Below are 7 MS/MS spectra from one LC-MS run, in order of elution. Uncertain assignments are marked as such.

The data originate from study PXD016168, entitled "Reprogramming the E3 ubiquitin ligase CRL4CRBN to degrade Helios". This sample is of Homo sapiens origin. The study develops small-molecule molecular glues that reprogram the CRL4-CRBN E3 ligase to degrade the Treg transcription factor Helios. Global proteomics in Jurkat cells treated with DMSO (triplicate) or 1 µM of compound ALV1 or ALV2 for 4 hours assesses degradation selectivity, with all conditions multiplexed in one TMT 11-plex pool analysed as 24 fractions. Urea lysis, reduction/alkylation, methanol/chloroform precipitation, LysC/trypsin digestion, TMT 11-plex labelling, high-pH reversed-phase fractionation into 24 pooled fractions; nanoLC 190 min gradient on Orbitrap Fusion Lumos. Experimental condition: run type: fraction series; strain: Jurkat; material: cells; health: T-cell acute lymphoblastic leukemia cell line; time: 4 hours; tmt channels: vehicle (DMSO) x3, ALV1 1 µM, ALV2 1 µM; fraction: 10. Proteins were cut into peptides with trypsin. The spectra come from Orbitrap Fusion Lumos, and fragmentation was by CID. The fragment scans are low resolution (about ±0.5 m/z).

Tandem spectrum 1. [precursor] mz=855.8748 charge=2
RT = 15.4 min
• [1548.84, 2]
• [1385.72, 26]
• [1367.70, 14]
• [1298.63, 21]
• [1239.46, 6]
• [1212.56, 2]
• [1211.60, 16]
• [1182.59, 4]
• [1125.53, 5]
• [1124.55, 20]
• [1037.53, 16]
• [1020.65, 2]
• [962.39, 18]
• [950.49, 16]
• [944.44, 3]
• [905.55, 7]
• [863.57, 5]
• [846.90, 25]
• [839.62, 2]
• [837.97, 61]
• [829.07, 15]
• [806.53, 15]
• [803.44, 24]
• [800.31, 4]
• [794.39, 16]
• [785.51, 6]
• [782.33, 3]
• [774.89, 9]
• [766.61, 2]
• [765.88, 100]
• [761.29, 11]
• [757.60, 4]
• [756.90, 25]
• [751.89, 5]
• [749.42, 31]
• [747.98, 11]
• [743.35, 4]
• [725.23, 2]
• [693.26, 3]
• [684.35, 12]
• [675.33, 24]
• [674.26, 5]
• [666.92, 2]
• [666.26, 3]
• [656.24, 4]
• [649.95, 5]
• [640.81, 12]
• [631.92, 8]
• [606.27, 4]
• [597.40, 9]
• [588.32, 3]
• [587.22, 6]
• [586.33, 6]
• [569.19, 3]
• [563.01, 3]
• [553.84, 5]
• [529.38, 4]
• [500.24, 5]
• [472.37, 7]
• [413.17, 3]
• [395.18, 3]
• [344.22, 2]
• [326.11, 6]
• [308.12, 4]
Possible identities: {"[+229.1629]-NQGGYGGSSSSSSYGS": "99%"}
Error: +1.1 ppm | Explained intensity: 44% | Measured neutral mass: 1709.735 Da
Peaks accounted for: b5+ at 749.42; b13+ at 1385.72; p-H2O++ at 846.90; b12+ at 1298.63; b10+ at 1124.55; y11+ at 962.39; b11+ at 1211.60; b9+ at 1037.53; b8+ at 950.49; b6+ at 806.53; y15+ or b13-H2O+ at 1367.70; y8+ at 761.29; b2+ at 472.37; y6+ at 587.22; y3+ at 326.11; b4+ at 586.33; y14+ at 1239.46; y7+ at 674.26; y5+ at 500.24; b7+ at 863.57; b3+ at 529.38; y8-H2O+ at 743.35; y13+ at 1182.59; y7-H2O+ at 656.24; y3-H2O+ at 308.12; y4+ at 413.17; y11-H2O+ at 944.44; y4-H2O+ at 395.18; b11+ iso1 at 1212.56; b14+ at 1548.84; b1+ at 344.22; b9-NH3+ at 1020.65

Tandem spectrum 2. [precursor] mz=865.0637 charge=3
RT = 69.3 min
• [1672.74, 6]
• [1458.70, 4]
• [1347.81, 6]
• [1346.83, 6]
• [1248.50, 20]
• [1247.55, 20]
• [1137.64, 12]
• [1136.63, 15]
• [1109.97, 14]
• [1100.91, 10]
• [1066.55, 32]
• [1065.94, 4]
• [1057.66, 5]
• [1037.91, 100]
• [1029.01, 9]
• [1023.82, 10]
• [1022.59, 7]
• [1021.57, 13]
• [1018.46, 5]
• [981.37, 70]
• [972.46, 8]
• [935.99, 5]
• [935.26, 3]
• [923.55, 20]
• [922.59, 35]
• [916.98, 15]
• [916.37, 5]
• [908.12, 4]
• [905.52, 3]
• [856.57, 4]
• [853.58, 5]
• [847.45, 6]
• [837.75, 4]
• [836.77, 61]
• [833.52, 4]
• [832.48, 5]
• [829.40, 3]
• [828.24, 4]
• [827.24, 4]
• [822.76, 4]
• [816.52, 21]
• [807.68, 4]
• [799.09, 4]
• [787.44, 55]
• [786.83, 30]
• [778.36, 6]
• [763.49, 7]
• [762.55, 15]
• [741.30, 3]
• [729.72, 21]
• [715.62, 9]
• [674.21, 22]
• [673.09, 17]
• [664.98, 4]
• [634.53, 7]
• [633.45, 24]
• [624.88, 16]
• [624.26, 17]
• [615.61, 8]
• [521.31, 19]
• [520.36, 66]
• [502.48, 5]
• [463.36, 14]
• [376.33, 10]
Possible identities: {"[+229.1629]-HTGC[+57.0215]C[+57.0215]GDN[+0.9840]DPIDVC[+57.0215]EIGSK[+229.1629]": "65%", "other": "35%"}
Measured neutral mass: 2592.169 Da
Peaks accounted for: b16++ at 1037.91; b15++ at 981.37; y3+ at 520.36; b13++ at 836.77; y6+ at 922.59; b12++ at 786.83; y4+ at 633.45; y10++ at 674.21; b11++ at 729.72; y6+ iso1 at 923.55; b9+ at 1247.55; y3+ iso1 at 521.31; b9++ at 624.26; b10++ at 673.09; y5+ at 762.55; y8+ at 1136.63; y2+ at 463.36; y7+ at 1021.57; y8+ iso1 at 1137.64; b18-H2O++ or b18-NH3++ at 1100.91; y1+ at 376.33; y7+ iso1 at 1022.59; y5+ iso1 at 763.49; y4+ iso1 at 634.53; y10+ at 1346.83; y10+ iso1 at 1347.81; b14++ at 916.37; y10-H2O++ at 664.98; b17++ at 1065.94; y6-NH3+ at 905.52

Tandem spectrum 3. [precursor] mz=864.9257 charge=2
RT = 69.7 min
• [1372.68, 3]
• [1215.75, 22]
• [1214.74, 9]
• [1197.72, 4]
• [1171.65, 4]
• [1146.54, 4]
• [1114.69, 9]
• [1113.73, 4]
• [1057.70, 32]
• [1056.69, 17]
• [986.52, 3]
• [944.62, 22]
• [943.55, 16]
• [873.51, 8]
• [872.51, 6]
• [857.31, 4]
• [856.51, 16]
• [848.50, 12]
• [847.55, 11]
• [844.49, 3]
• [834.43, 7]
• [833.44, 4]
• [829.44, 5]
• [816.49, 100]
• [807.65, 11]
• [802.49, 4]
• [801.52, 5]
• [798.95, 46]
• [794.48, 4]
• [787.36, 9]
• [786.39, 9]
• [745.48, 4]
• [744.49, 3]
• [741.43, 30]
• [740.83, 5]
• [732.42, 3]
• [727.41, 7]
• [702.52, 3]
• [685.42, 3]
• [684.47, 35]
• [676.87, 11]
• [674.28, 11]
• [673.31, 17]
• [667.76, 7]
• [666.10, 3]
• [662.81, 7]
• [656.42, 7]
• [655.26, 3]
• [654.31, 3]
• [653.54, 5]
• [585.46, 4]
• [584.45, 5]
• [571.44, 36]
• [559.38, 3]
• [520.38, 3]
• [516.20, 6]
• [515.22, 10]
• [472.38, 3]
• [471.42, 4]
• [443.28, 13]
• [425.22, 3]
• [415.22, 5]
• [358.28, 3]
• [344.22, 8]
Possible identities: {"[+229.1629]-QLLC[+57.0215]GAAIGTHEDD": "99%"}
Error: +1.0 ppm | Explained intensity: 21% | Measured neutral mass: 1727.837 Da
Peaks accounted for: y6+ at 673.31; b8+ at 1056.69; b7+ at 943.55; a2+ at 443.28; y4+ at 515.22; y7+ at 786.39; b10+ at 1214.74; b4-NH3+ at 727.41; b6+ at 872.51; b5+ at 801.52; b3+ at 584.45; b10-NH3+ at 1197.72; b9+ at 1113.73; b2+ at 471.42; b5+ iso1 at 802.49; b4+ at 744.49; y6-H2O+ at 655.26; b1+ at 358.28; a6+ at 844.49

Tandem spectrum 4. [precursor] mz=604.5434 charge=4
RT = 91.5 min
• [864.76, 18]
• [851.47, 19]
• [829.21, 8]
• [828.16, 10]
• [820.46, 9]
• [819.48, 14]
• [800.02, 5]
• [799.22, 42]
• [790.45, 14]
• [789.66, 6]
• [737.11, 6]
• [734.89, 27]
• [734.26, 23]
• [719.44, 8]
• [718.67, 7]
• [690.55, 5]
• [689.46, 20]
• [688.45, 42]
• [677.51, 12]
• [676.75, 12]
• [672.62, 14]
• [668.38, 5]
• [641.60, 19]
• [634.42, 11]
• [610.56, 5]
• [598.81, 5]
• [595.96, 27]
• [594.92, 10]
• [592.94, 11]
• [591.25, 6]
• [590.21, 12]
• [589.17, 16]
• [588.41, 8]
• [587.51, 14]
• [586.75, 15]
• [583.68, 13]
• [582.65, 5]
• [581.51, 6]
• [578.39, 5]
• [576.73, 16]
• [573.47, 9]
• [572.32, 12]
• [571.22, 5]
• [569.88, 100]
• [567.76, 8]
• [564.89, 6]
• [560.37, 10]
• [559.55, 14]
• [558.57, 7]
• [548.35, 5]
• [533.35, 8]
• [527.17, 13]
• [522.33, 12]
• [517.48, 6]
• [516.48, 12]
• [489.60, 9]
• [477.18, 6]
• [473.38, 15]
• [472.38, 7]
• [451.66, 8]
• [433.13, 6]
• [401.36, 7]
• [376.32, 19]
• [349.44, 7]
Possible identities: {"[+229.1629]-LESEMEDAYHEHQAN[+0.9840]LLR": "85%", "other": "15%"}
Error: +2.9 ppm | Explained intensity: 24% | Measured neutral mass: 2414.144 Da
Peaks accounted for: b4+ at 688.45; y13++ at 799.22; b4+ iso1 at 689.46; y10++ at 641.60; y14++ at 864.76; b5+ at 819.48; b3+ at 559.55; y4+ at 516.48; b5+ iso1 at 820.46; y3+ at 401.36; b2+ at 472.38

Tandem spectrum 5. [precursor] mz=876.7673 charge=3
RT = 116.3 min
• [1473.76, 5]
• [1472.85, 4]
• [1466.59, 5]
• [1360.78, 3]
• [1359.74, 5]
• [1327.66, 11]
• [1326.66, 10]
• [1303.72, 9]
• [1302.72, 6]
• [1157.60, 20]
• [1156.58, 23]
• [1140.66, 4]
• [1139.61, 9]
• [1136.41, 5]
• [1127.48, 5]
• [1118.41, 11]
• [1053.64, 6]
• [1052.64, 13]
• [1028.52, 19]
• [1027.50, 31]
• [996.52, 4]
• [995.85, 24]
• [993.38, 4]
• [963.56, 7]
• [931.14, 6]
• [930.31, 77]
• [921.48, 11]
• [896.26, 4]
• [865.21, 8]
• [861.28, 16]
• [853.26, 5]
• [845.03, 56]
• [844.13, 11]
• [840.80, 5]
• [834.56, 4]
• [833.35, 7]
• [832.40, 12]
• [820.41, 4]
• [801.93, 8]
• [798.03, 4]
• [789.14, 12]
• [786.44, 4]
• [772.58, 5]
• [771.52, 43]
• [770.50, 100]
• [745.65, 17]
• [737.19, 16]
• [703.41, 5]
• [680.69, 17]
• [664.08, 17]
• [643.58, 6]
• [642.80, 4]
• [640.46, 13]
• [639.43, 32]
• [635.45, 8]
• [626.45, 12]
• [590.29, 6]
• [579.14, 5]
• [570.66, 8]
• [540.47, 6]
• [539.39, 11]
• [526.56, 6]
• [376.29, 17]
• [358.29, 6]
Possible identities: {"[+229.1629]-QPAIMPGQSYGLED[-18.0106]GSC[+57.0215]SYK[+229.1629]": "70%", "[+229.1629]-QPAIMPGQSYGLEDGS[-18.0106]C[+57.0215]SYK[+229.1629]": "15%", "[+229.1629]-QPAIMPGQSYGLE[-18.0106]DGSC[+57.0215]SYK[+229.1629]": "5%"}
The doubt is over which residue is modified.
Measured neutral mass: 2627.280 Da
Peaks accounted for (top candidate): b5+ at 770.50; y15++ or y6+ at 930.31; b5+ iso1 at 771.52; b4+ at 639.43; y7+ at 1027.50; y16++ at 995.85; y8+ at 1156.58; y8+ iso1 at 1157.60; y7+ iso1 at 1028.52; b11++ at 680.69; y10++ at 664.08; y1+ at 376.29; y11++ at 745.65; b12++ at 737.19; b4+ iso1 at 640.46; b8+ at 1052.64; y3+ at 626.45; y12++ at 789.14; y2+ at 539.39; y10+ iso1 at 1327.66; y13-H2O++ at 844.13; y10+ at 1326.66; b9+ at 1139.61; y9++ at 635.45; b8+ iso1 at 1053.64; b10+ at 1302.72; b11+ at 1359.74; y4+ at 786.44; b9+ iso1 at 1140.66; b12+ at 1472.85; b11+ iso1 at 1360.78

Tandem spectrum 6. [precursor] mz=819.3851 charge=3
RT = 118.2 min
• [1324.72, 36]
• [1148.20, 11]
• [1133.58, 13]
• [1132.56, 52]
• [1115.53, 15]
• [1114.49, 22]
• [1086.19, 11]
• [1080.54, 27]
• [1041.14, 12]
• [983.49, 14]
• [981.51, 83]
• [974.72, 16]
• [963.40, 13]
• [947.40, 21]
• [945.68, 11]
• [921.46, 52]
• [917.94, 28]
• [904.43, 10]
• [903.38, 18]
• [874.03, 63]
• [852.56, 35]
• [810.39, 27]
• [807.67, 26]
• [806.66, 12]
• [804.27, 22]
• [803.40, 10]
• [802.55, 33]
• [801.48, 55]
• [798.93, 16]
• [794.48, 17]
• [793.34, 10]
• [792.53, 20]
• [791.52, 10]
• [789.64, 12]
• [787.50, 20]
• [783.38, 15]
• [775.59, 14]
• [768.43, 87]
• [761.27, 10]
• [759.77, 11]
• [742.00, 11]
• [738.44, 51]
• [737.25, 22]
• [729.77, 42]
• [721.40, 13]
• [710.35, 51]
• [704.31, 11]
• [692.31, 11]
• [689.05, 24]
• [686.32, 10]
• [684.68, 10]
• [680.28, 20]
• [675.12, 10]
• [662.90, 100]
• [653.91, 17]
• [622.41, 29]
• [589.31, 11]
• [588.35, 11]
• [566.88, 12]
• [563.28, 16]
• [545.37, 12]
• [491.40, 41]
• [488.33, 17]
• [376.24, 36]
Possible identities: {"ERYNFPNPNPFVEDDMDK[+229.1629]": "99%"}
Error: +0.7 ppm | Explained intensity: 57% | Measured neutral mass: 2455.133 Da
Peaks accounted for: y9++ at 662.90; y11++ at 768.43; y6+ at 981.51; y13++ at 874.03; b7+ at 921.46; b9+ at 1132.56; b5+ at 710.35; b12++ at 738.44; y2+ at 491.40; y1+ at 376.24; y9+ at 1324.72; y5+ at 852.56; y3+ at 622.41; b15++ at 917.94; y7+ at 1080.54; b11++ at 689.05; y14++ at 947.40; b4+ at 563.28; b16++ at 983.49; b9+ iso1 at 1133.58; b9++ at 566.88; b17++ at 1041.14; b4-H2O+ at 545.37; y16++ at 1086.19

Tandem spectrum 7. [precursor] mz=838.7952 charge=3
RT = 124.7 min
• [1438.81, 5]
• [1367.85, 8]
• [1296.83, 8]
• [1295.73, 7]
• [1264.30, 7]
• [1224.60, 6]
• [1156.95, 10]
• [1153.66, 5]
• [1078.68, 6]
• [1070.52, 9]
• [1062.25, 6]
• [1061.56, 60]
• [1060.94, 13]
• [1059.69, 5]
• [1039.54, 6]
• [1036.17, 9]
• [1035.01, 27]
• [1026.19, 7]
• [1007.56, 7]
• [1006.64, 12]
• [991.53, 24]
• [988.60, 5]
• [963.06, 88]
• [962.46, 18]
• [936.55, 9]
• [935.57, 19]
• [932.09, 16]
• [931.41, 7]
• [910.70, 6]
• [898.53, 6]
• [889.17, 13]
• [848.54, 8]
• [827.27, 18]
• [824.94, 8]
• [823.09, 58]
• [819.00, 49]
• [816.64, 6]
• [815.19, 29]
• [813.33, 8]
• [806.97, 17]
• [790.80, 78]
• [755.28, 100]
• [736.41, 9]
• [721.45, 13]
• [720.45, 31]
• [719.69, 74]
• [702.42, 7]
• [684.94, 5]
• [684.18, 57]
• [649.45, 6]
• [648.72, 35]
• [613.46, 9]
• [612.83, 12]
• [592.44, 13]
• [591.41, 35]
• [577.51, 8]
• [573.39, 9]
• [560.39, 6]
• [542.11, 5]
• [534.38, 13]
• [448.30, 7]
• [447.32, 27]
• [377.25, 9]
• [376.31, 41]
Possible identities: {"[+229.1629]-LAQQQAAAAAAAAAAASQQ[+0.9840]GSAK[+229.1629]": "75%", "[+229.1629]-LAQQQAAAAAAAAAAASQ[+0.9840]QGSAK[+229.1629]": "25%"}
The doubt is over which residue is modified.
Measured neutral mass: 2513.364 Da
Peaks accounted for (top candidate): b15++ at 755.28; b16++ at 790.80; b14++ at 719.69; b13++ at 684.18; y1+ at 376.31; b12++ at 648.72; y4+ at 591.41; y5+ at 720.45; y2+ at 447.32; b21++ at 1035.01; y7+ at 935.57; b19++ at 962.46; y4+ iso1 at 592.44; b18-H2O++ at 889.17; y5+ iso1 at 721.45; y3+ at 534.38; b11++ at 612.83; y8+ at 1006.64; y7+ iso1 at 936.55; y4-H2O+ at 573.39; y1+ iso1 at 377.25; b22++ at 1070.52; y6+ at 848.54; b10++ at 577.51; b17-H2O++ at 824.94; y5-H2O+ at 702.42; y8+ iso1 at 1007.56; y2+ iso1 at 448.30; b12+ at 1295.73; b11+ at 1224.60; y8-H2O+ at 988.60; b10+ at 1153.66; y9-H2O+ at 1059.69